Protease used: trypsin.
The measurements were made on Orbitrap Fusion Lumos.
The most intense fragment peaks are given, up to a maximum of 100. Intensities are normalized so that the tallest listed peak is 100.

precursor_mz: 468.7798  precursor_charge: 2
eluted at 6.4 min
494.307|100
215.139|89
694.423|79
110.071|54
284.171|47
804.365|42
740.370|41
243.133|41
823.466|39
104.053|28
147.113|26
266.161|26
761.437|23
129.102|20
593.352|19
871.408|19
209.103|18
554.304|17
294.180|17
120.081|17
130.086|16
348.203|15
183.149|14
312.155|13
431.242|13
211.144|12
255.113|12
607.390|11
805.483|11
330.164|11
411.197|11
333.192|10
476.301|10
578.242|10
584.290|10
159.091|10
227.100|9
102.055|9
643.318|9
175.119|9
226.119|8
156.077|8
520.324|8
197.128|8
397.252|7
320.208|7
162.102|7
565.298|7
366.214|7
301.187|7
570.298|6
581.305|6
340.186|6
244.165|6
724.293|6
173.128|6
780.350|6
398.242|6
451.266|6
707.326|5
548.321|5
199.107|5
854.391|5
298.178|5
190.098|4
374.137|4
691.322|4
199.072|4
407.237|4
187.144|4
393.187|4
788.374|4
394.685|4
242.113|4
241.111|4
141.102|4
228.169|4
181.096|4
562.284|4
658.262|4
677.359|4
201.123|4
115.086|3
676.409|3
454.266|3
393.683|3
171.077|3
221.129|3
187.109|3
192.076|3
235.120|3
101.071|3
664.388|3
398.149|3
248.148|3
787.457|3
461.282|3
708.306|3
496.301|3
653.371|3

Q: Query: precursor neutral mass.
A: The expression (m/z − 1.00728) × 2 evaluates to 935.545 Da.

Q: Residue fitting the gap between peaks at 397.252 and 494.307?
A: A residue mass of 97.053, that of proline (P), matches the observed gap of 97.055.

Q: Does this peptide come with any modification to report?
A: Negative.

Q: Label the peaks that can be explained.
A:
147.113: y1+ +K
284.171: y2+ +H
397.252: y3+ +L
494.307: y4+ +P
607.390: y5+ +L
694.423: y6+ +S
823.466: y7+ +E
243.133: b2+ +LE
330.164: b3+ +S
129.102: y1-H2O+
130.086: y1-NH3+
266.161: y2-H2O+
676.409: y6-H2O+
312.155: b3-H2O+
215.139: a2+
173.128: int SL-CO
183.149: int LP-CO
201.123: int SL
211.144: int LP
298.178: int SLP
348.203: int PLH
461.282: int LPLH
102.055: imm(E)
110.071: imm(H)

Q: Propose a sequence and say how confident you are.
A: LESLPLHK
Confidence: firm, 99%

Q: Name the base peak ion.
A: The peak at m/z 494.307 is y4+: the last 4 residues (PLHK), charge 1+.

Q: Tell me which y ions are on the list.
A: y1, y2, y3, y4, y5, y6 and y7.